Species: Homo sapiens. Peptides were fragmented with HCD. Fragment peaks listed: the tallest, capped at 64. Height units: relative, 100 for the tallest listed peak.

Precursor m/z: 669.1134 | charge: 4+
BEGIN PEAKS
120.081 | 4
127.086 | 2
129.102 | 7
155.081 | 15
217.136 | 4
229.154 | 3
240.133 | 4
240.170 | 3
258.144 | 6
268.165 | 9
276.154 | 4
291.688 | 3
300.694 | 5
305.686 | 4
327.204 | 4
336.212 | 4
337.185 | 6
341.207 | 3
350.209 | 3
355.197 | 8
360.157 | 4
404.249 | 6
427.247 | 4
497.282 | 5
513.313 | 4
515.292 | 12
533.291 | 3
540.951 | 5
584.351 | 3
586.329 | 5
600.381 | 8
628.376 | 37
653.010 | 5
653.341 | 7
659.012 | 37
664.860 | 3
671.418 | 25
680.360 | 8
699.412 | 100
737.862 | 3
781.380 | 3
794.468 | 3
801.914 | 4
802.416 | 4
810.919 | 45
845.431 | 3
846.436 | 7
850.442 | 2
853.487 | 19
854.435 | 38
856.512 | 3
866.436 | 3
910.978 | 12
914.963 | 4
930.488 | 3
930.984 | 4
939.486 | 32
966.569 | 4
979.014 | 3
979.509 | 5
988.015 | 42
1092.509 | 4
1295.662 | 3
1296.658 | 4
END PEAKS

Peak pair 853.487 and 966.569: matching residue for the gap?
A gap of 113.082 fits leucine or isoleucine (L/I), residue mass 113.084.

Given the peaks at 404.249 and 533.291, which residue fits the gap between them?
The distance between the peaks is 129.042, which fits the residue mass of glutamate (E), 129.043.

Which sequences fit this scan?
SRGLTLAPGLSPARPLFGSDFEKEK (confidence 0.99)

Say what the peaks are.
276.154 is y2, 404.249 is y3, 533.291 is y4, 680.360 is y5, 810.919 is y14++, 540.951 is y14+++, 854.435 is y15++, 910.978 is y16++, 939.486 is y17++, 988.015 is y18++, 659.012 is y18+++, 515.292 is b5, 628.376 is b6, 699.412 is b7, 350.209 is b7++, 853.487 is b9, 427.247 is b9++, 966.569 is b10, 794.468 is b16++, 129.102 is y1-H2O, 258.144 is y2-H2O, 801.914 is y14-H2O++, 845.431 is y15-H2O++, 930.488 is y17-H2O++, 930.984 is y17-NH3++, 979.014 is y18-H2O++, 979.509 is y18-NH3++, 497.282 is b5-H2O, 305.686 is b6-H2O++, 341.207 is b7-H2O++, 600.381 is a6, 671.418 is a7, 664.860 is precursor-NH3++++, 127.086 is internal PG-CO, 155.081 is internal PG, 268.165 is internal PGL, 355.197 is internal PGLS, 120.081 is immonium F, 802.416 is y14-H2O++ 13C

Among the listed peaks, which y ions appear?
y2, y3, y4, y5, y14, y15, y16, y17 and y18.

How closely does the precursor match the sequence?
From the calculated m/z, 669.1144, an error of -1.5 ppm follows.